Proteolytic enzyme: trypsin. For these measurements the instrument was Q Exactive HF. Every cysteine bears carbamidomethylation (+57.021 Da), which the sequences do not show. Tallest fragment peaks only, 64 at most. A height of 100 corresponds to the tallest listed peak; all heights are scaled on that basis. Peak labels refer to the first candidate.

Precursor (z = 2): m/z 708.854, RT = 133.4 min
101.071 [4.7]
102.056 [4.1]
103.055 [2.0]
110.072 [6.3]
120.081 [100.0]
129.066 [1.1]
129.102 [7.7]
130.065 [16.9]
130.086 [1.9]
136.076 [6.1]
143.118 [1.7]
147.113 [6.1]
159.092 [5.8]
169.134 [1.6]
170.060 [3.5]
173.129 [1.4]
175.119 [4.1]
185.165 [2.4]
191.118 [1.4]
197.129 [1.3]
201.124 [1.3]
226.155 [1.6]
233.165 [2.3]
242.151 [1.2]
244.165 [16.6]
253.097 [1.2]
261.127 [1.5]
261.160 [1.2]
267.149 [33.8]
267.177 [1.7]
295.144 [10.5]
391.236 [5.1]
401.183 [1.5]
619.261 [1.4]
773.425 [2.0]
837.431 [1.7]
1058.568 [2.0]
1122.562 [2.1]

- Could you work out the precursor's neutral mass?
  By the relation M = (m/z − 1.00728) × 2, M is 1415.693 Da.

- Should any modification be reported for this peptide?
  Yes, record oxidation on M7.

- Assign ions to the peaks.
  120.08 (imm F), 129.10 (y(1)-H2O), 130.09 (y(1)-NH3), 147.11 (y(1)), 159.09 (imm W), 226.16 (y(2)-H2O), 233.17 (int(LF-CO)), 244.17 (y(2)), 261.13 (int(M(ox)L)), 261.16 (int(LF)), 267.15 (a(2)), 295.14 (b(2)), 391.24 (y(3)), 401.18 (int(DVW)), 837.43 (y(6)), 1058.57 (y(9)-CH4SO), 1122.56 (y(9))

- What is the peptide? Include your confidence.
  FFADVWM(ox)LFPK (99%)

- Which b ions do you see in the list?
  b2.